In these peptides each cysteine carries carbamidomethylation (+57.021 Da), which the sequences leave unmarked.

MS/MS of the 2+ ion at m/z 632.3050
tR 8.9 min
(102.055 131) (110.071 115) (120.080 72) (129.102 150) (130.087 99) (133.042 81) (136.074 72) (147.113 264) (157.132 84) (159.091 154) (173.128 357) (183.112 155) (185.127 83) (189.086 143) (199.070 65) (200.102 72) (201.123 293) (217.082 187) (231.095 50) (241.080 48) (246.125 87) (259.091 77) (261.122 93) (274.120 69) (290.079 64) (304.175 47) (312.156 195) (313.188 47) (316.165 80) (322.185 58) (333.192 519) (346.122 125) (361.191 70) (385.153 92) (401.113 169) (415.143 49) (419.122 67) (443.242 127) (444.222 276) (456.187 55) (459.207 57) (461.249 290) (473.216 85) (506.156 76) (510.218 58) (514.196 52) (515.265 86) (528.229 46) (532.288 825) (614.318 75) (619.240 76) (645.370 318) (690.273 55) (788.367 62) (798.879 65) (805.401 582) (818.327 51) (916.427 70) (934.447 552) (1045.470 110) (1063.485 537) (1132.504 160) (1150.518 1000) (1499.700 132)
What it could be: {"ISEECIAQWK": "99%"}
Chemical formula: C55H86N14O18S; Precursor mass error: -0.9 ppm; Bonds covered: 9 of 9; Precursor neutral mass: 1262.595 Da; Order taken from the database: none
Ion assignments:
(102.055 131)[immonium E] (110.071 115)[unassigned] (120.080 72)[unassigned] (129.102 150)[y1-H2O] (130.087 99)[y1-NH3] (133.042 81)[immonium C(cam)] (136.074 72)[unassigned] (147.113 264)[y1] (157.132 84)[int IA-CO] (159.091 154)[immonium W] (173.128 357)[a2] (183.112 155)[b2-H2O] (185.127 83)[int IA] (189.086 143)[int SE-CO] (199.070 65)[int SE-H2O] (200.102 72)[int AQ] (201.123 293)[b2] (217.082 187)[int SE] (231.095 50)[int EE-CO] (241.080 48)[int EE-H2O] (246.125 87)[int CI-CO] (259.091 77)[int EE] (261.122 93)[unassigned] (274.120 69)[int CI] (290.079 64)[int EC] (304.175 47)[unassigned] (312.156 195)[b3-H2O] (313.188 47)[int IAQ] (316.165 80)[y2-NH3] (322.185 58)[unassigned] (333.192 519)[y2] (346.122 125)[int SEE] (361.191 70)[unassigned] (385.153 92)[unassigned] (401.113 169)[int EEC-H2O] (415.143 49)[unassigned] (419.122 67)[int EEC] (443.242 127)[y3-H2O] (444.222 276)[y3-NH3] (456.187 55)[unassigned] (459.207 57)[b4] (461.249 290)[y3] (473.216 85)[int CIAQ] (506.156 76)[int SEEC] (510.218 58)[unassigned] (514.196 52)[unassigned] (515.265 86)[y4-NH3] (528.229 46)[unassigned] (532.288 825)[y4] (614.318 75)[unassigned] (619.240 76)[b5] (645.370 318)[y5] (690.273 55)[unassigned] (788.367 62)[unassigned] (798.879 65)[unassigned] (805.401 582)[y6] (818.327 51)[unassigned] (916.427 70)[y7-H2O] (934.447 552)[y7] (1045.470 110)[y8-H2O] (1063.485 537)[y8] (1132.504 160)[y9-H2O] (1150.518 1000)[y9] (1499.700 132)[unassigned]

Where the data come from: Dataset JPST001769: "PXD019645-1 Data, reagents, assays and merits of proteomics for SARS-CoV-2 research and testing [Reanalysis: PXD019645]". Proteins were subjected to digestion with trypsin. Mass spectrometer: Orbitrap Fusion Lumos.